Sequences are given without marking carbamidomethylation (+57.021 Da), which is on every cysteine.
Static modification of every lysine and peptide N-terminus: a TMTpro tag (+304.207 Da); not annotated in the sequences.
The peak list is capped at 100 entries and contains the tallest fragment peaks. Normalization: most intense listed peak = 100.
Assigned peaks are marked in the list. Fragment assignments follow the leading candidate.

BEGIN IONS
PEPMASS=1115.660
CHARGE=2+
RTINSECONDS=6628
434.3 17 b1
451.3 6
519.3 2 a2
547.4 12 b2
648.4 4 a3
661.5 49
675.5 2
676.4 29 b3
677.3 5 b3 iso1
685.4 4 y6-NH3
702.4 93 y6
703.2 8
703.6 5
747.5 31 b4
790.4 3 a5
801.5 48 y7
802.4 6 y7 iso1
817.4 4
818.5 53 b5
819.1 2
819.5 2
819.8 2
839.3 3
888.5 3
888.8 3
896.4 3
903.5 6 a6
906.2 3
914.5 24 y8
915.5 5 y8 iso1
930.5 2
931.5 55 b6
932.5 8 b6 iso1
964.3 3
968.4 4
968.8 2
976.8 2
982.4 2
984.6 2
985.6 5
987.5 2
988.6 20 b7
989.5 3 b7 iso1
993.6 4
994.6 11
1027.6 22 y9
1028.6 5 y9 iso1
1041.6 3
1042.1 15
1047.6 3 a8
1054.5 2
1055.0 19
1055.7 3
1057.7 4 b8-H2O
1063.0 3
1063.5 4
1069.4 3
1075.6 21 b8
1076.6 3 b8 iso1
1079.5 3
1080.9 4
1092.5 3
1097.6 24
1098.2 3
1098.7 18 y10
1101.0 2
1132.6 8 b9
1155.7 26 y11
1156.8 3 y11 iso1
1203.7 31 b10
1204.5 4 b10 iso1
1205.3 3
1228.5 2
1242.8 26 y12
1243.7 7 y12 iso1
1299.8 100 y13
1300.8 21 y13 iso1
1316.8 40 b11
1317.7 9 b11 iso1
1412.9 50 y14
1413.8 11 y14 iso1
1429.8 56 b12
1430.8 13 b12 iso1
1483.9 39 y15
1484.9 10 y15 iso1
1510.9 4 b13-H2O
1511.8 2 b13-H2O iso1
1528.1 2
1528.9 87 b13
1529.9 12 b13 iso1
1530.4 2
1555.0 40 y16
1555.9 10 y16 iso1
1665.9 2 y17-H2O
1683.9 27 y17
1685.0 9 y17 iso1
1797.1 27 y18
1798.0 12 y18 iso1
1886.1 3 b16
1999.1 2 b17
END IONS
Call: EIEAALGSGALIVPLFIGR
Reliability: near certain
Next best: none
Elemental formula: C97[13C]7H173N23[15N]2O28
Share of listed intensity explained: 83%
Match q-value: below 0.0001
Source protein: TIR domain-containing protein (KY5_1256, A0A291Q477)
Position in protein: 92-110
Precursor neutral mass: 2229.305 Da
Residues the ladder does not order: P14-F16, G18-R19

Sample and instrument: Organism of origin: Streptomyces formicae. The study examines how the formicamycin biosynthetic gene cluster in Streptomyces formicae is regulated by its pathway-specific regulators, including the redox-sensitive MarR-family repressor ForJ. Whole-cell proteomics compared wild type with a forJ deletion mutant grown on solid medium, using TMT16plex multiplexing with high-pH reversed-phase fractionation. The sample: material: whole-cell biomass; medium: SFM agar; time: 5 days growth. Digestion: trypsin. MS instrument: Orbitrap Eclipse | fragmentation: CID. Fragment tolerance: 0.5 m/z.